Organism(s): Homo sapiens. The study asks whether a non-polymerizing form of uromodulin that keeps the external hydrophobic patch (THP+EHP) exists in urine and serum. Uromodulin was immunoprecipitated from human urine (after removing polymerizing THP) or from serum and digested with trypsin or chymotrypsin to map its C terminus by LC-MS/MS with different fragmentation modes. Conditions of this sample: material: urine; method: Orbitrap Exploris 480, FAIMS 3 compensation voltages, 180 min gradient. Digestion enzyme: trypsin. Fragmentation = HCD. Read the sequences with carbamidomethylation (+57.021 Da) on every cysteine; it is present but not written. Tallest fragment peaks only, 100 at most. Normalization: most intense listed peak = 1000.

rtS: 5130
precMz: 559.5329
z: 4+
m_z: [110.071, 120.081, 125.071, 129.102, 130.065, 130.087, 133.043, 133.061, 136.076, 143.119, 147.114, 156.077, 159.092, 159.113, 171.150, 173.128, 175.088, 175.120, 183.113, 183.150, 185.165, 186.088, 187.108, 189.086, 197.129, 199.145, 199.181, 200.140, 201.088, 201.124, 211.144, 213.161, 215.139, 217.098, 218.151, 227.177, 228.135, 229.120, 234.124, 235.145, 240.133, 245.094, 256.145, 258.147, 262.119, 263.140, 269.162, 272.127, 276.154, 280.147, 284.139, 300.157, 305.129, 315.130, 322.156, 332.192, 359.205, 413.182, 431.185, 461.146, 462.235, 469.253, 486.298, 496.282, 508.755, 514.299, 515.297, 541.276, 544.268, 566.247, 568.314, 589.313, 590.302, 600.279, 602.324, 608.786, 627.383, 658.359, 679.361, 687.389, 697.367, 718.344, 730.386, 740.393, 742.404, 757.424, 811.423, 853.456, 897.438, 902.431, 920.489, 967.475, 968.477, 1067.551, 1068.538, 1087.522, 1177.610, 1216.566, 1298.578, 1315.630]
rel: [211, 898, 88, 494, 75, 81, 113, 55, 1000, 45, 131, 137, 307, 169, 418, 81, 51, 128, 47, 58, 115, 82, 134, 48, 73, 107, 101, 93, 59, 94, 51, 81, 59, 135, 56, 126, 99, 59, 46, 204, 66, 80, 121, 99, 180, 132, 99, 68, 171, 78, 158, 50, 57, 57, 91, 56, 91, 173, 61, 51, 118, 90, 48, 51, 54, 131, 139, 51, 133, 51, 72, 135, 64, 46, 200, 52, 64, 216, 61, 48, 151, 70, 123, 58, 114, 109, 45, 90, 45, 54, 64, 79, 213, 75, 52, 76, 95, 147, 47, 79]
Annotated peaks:
136.076: Y immonium
129.102: y1-H2O
159.092: W immonium
658.359: y5
413.182: PWE internal
276.154: y2
1216.566: b11
544.268: b10++
514.299: b5
147.114: y1
462.235: y3
742.404: b7
133.043: C(cam) immonium
757.424: y6
258.147: y2-H2O
130.087: y1-NH3
1315.630: b12
280.147: y4++
1087.522: b10
920.489: y7
627.383: b6
740.393: y6-NH3
315.130: NAE internal
608.786: b11++
541.276: y4-H2O
461.146: DCNA internal
300.157: AEV internal
600.279: b11-NH3++
Top candidate: KLGQSLDCNAEVYVVPWEK
Probability correct: 0.99
Modified residues: only the fixed ones; Precursor error: -0.7 ppm; Bond coverage: 12 of 18; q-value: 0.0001; Order not shown by the fragments: K1-S5, C8-A10
Looks chimeric with: FNWYVDGVEVHNAK, charge 3, m/z 559.94; its peaks: y2 218.151, b2 262.119, y3 332.192, y4 469.253, y6 697.367, y8 853.456, y9 968.477, y10 1067.551